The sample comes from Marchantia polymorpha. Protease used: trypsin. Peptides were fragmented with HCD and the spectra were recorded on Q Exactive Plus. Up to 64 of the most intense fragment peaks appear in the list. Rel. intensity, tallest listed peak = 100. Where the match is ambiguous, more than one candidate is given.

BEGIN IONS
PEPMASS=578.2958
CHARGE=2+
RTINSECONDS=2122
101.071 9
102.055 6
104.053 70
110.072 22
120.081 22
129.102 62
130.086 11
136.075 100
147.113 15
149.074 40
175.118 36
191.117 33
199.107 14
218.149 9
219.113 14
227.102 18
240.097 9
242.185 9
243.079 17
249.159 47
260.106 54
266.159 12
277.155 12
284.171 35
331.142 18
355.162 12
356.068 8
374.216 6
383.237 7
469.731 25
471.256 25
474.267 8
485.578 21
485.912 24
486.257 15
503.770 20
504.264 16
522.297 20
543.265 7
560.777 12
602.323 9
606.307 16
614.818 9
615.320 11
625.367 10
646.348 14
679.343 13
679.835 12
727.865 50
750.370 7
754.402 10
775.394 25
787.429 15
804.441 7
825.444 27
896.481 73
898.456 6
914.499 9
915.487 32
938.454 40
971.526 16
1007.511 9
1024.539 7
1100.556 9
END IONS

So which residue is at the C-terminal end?
Lysine, i.e. K.

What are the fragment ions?
mz,ion
147.113,y1 +K
284.171,y2 +H
383.237,y3 +V
625.367,y5 +EL
754.402,y6 +E
825.444,y7 +A
896.481,y8 +A
1024.539,y9 +Q
260.106,b2 +MQ
331.142,b3 +A
129.102,y1-H2O
130.086,y1-NH3
266.159,y2-H2O
1007.511,y9-NH3
503.770,y9-H2O²⁺
504.264,y9-NH3²⁺
243.079,b2-NH3
101.071,imm(Q)
102.055,imm(E)
104.053,imm(M)
110.072,imm(H)

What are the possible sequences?
MQAAEELVHK (99%)

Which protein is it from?
Uncharacterized protein (AXG93_903s1110, A0A176VZB9), residues 778 to 787.

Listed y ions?
y1, y2, y3, y5, y6, y7, y8 and y9.

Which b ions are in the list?
b2 and b3.